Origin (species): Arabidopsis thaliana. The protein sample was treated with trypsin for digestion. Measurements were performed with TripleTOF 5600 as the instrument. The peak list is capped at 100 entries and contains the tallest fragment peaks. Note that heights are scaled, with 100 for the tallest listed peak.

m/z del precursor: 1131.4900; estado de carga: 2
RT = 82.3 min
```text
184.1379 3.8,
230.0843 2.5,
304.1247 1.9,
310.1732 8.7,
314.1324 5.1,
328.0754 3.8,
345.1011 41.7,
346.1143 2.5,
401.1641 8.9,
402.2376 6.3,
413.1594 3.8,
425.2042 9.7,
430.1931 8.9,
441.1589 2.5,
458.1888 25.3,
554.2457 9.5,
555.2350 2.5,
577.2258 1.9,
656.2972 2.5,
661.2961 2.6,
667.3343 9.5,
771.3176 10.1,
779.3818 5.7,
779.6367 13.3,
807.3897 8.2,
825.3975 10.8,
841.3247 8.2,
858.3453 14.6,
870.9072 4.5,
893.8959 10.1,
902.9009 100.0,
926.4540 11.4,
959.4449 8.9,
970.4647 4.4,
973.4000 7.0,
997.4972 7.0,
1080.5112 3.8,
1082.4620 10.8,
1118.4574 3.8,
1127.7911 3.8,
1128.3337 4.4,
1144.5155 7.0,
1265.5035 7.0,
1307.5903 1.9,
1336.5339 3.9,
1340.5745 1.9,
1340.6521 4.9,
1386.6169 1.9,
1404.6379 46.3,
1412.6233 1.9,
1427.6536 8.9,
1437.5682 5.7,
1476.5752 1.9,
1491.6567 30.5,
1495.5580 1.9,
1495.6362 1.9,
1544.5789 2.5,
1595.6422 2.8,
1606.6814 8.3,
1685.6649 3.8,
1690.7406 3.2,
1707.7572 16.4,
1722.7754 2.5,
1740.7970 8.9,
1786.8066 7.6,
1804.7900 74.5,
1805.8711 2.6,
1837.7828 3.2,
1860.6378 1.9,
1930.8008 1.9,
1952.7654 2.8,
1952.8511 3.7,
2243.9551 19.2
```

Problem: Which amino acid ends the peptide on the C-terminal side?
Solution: K, lysine.

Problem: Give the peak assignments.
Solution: 310.1732 = y2 | 314.1324 = int PTD | 328.0754 = b3-NH3 | 345.1011 = b3 | 401.1641 = int PTDS | 425.2042 = y3 | 430.1931 = a4 | 441.1589 = b4-NH3 | 458.1888 = b4 | 554.2457 = y4 | 555.2350 = b5 | 656.2972 = b6 | 667.3343 = y5 | 771.3176 = b7 | 807.3897 = y7-H2O | 825.3975 = y7 | 841.3247 = b8-NH3 | 858.3453 = b8 | 870.9072 = y16-CH4SO^2 | 893.8959 = y16-H2O^2 | 902.9009 = y16^2 | 926.4540 = y8 | 959.4449 = y17^2 | 997.4972 = y9 | 1118.4574 = b10 | 1144.5155 = y10 | 1265.5035 = b11 | 1307.5903 = y11 | 1336.5339 = b12 | 1386.6169 = y12-H2O | 1404.6379 = y12 | 1437.5682 = b13 | 1476.5752 = b14-H2O | 1491.6567 = y13 | 1595.6422 = b15 | 1606.6814 = y14 | 1690.7406 = b16-H2O | 1707.7572 = y15 | 1740.7970 = y16-CH4SO | 1786.8066 = y16-H2O | 1804.7900 = y16 | 1837.7828 = b17

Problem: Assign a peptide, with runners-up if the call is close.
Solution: DNDLPTDSPYM[+15.9949]ATGTLEDYK
ID confidence: 0.99

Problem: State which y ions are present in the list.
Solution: y2, y3, y4, y5, y7, y8, y9, y10, y11, y12, y13, y14, y15, y16 and y17.

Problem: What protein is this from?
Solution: (thale cress) hypothetical protein (AT9943_LOCUS7455, A0A7G2E8B7), residues 111 to 130 (shared; other genes: 2).